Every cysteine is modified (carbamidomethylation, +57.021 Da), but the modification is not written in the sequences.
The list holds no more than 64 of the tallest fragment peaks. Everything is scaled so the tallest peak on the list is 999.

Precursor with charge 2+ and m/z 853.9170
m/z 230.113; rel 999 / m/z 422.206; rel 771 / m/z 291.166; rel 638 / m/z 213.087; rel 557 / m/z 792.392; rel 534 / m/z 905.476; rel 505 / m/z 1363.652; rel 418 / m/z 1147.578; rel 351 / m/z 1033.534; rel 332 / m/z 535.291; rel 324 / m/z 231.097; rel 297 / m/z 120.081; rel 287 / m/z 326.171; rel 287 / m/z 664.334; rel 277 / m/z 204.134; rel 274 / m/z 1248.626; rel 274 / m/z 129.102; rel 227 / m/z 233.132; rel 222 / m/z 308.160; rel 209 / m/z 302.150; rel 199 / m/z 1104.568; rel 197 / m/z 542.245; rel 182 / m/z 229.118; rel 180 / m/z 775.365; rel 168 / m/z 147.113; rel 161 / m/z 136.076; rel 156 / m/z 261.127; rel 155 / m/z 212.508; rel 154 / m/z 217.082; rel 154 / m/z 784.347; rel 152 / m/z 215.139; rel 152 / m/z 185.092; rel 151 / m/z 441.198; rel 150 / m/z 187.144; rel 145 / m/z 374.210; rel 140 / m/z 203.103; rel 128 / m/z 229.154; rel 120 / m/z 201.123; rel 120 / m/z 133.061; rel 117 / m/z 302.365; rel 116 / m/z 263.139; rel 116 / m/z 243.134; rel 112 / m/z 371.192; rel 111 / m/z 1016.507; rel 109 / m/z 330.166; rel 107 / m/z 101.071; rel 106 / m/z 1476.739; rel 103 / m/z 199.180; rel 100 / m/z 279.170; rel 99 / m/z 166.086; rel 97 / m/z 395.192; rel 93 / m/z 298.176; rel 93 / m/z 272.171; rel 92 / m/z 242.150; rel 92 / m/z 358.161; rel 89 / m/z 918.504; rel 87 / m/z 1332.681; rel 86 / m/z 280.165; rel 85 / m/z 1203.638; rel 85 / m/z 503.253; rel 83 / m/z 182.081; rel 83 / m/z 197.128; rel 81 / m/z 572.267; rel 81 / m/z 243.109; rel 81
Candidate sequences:
1) ETIDTNQIQEIMSGK (99%)
PTMs: none
Calculated mass: 1705.8193 Da
Explained intensity: 65%
Protein: ATP-dependent zinc metalloprotease FtsH (ftsH, A0AAN5T7W4)
Species: Legionella pneumophila
Neutral mass: 1705.819 Da
Stretches of unproven order: E1-T2
Fragment matches:
m/z 230.113; rel 999; annotation n/a / m/z 422.206; rel 771; annotation y4+ / m/z 291.166; rel 638; annotation y3+ / m/z 213.087; rel 557; annotation b2-H2O+ / m/z 792.392; rel 534; annotation y7+ / m/z 905.476; rel 505; annotation y8+ / m/z 1363.652; rel 418; annotation y12+ / m/z 1147.578; rel 351; annotation y10+ / m/z 1033.534; rel 332; annotation y9+ / m/z 535.291; rel 324; annotation y5+ / m/z 231.097; rel 297; annotation b2+ / m/z 120.081; rel 287; annotation n/a / m/z 326.171; rel 287; annotation b3-H2O+ / m/z 664.334; rel 277; annotation y6+ / m/z 204.134; rel 274; annotation y2+ / m/z 1248.626; rel 274; annotation y11+ / m/z 129.102; rel 227; annotation y1-H2O+ / m/z 233.132; rel 222; annotation n/a / m/z 308.160; rel 209; annotation n/a / m/z 302.150; rel 199; annotation n/a / m/z 1104.568; rel 197; annotation n/a / m/z 542.245; rel 182; annotation b5-H2O+ / m/z 229.118; rel 180; annotation int ID / m/z 775.365; rel 168; annotation y7-NH3+ / m/z 147.113; rel 161; annotation y1+ / m/z 136.076; rel 156; annotation n/a / m/z 261.127; rel 155; annotation n/a / m/z 212.508; rel 154; annotation n/a / m/z 217.082; rel 154; annotation int DT / m/z 784.347; rel 152; annotation b7-H2O+ / m/z 215.139; rel 152; annotation int TI / m/z 185.092; rel 151; annotation n/a / m/z 441.198; rel 150; annotation b4-H2O+ / m/z 187.144; rel 145; annotation int TI-CO / m/z 374.210; rel 140; annotation n/a / m/z 203.103; rel 128; annotation a2+ / m/z 229.154; rel 120; annotation n/a / m/z 201.123; rel 120; annotation int ID-CO / m/z 133.061; rel 117; annotation n/a / m/z 302.365; rel 116; annotation n/a / m/z 263.139; rel 116; annotation n/a / m/z 243.134; rel 112; annotation int EI / m/z 371.192; rel 111; annotation int IQE / m/z 1016.507; rel 109; annotation y9-NH3+ / m/z 330.166; rel 107; annotation int TID / m/z 101.071; rel 106; annotation immonium Q / m/z 1476.739; rel 103; annotation y13+ / m/z 199.180; rel 100; annotation n/a / m/z 279.170; rel 99; annotation n/a / m/z 166.086; rel 97; annotation n/a / m/z 395.192; rel 93; annotation n/a / m/z 298.176; rel 93; annotation n/a / m/z 272.171; rel 92; annotation n/a / m/z 242.150; rel 92; annotation int QI / m/z 358.161; rel 89; annotation n/a / m/z 918.504; rel 87; annotation n/a / m/z 1332.681; rel 86; annotation n/a / m/z 280.165; rel 85; annotation n/a / m/z 1203.638; rel 85; annotation n/a / m/z 503.253; rel 83; annotation n/a / m/z 182.081; rel 83; annotation n/a / m/z 197.128; rel 81; annotation int TI-H2O / m/z 572.267; rel 81; annotation n/a / m/z 243.109; rel 81; annotation int NQ

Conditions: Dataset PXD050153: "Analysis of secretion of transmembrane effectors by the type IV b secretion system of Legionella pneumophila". Origin (species): Legionella pneumophila. For digestion, trypsin was used. Instrument: Q Exactive (fragmentation by HCD).